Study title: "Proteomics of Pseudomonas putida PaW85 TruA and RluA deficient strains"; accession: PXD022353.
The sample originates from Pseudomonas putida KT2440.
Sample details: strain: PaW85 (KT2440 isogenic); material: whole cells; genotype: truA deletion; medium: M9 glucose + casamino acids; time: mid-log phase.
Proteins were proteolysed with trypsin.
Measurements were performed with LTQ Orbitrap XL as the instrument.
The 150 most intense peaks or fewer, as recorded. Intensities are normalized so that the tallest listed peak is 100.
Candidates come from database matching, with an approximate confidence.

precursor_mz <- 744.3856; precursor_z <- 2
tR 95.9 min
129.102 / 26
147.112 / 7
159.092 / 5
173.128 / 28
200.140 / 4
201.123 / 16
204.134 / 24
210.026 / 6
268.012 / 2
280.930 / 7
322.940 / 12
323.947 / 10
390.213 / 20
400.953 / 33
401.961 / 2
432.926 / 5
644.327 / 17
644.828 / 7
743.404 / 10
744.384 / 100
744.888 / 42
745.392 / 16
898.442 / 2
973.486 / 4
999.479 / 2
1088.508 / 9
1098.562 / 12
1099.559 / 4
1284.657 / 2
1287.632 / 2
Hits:
1. TVAKDHAFEVWGK, probability 99%
Monoisotopic mass: 1486.7569 Da; Precursor error: -0.1 ppm; Explained intensity: 79%; Backbone bonds with an ion: 7 of 12; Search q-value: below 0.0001; Protein: TIGR04255 family protein (PP_0018, Q88RW1); Protein's organism: Pseudomonas putida; Measured neutral mass: 1486.757 Da; Residues the ladder does not order: T1-V2, A3-K4, H6-E9
Ion assignments: 129.10 is y1-H2O, 147.11 is y1, 159.09 is imm. W, 173.13 is a2, 200.14 is AK internal, 201.12 is b2, 204.13 is y2, 390.21 is y3, 644.33 is y11^2, 644.83 is y11^2 13C, 744.38 is parent^2, 744.89 is parent^2 13C, 745.39 is parent^2 13C2, 973.49 is y8, 999.48 is b9, 1088.51 is y9, 1098.56 is b10, 1099.56 is b10 13C, 1287.63 is y11